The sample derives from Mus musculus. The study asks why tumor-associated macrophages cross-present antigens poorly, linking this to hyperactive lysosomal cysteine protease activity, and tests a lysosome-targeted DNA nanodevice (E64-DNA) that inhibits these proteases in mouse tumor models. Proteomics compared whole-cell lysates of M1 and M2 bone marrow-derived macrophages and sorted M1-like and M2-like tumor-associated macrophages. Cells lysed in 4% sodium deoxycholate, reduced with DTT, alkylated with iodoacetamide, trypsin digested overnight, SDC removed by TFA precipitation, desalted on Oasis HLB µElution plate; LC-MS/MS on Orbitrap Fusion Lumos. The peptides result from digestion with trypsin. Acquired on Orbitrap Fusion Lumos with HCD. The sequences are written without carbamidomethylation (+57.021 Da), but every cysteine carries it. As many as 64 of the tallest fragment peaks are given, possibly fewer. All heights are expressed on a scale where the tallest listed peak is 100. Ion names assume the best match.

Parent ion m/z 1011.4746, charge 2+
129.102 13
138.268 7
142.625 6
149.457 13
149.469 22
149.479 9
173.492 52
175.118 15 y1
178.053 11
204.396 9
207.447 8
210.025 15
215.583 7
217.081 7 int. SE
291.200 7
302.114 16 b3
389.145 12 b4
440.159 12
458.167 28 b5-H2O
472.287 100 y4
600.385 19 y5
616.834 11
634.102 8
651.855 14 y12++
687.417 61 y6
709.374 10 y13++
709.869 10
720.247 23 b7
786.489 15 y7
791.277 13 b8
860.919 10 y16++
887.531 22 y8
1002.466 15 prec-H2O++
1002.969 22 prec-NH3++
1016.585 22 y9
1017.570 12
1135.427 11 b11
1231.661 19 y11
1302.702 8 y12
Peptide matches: {"FN[Ammonia-loss]GSSEDASQETVSKPSLR": "70%"}